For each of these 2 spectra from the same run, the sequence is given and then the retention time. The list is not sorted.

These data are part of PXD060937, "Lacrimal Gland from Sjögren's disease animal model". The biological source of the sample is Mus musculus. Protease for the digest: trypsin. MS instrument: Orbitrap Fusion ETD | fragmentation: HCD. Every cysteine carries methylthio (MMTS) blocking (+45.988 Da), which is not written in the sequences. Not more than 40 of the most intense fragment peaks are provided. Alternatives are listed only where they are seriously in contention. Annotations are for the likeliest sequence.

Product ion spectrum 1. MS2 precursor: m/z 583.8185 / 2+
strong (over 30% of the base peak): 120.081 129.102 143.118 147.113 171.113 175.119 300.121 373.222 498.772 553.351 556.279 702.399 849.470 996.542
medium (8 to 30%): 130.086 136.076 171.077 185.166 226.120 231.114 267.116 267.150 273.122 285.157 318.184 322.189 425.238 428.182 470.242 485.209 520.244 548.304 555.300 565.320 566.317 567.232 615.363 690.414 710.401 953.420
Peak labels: 175.12 (y1), 373.22 (y3), 615.36 (y5), 702.40 (y6), 849.47 (y7), 425.24 (y7++), 996.54 (y8), 498.77 (y8++), 548.30 (y9++), 171.11 (b2), 318.18 (b3), 143.12 (a2), 120.08 (imm(F))
Proposed peptides:
#1 AVFFSNKPTR | 0.99
Retention time: 34.8 min

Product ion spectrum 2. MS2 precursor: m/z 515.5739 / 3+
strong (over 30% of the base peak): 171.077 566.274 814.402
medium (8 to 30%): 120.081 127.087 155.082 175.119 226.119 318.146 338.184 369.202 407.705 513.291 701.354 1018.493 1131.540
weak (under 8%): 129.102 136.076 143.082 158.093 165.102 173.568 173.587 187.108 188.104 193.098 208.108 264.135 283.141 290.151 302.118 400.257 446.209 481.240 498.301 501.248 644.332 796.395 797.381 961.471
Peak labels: 175.12 (y1), 369.20 (y3), 644.33 (y5), 701.35 (y6), 814.40 (y7), 407.71 (y7++), 961.47 (y8), 481.24 (y8++), 1018.49 (y9), 1131.54 (y10), 566.27 (y10++), 155.08 (b2), 226.12 (b3), 283.14 (b4), 158.09 (y1-NH3), 797.38 (y7-NH3), 208.11 (b3-H2O), 127.09 (a2), 143.08 (int(P(ox)G-CO)), 171.08 (int(P(ox)G)), 302.12 (int(GMP(ox))), 318.15 (int(P(ox)GF)), 446.21 (int(P(ox)GM(ox)K)), 120.08 (imm(F))
Proposed peptides:
#1 GPAGMP(ox)GFP(ox)GM(ox)KGHR | 0.85
Retention time: 29.5 min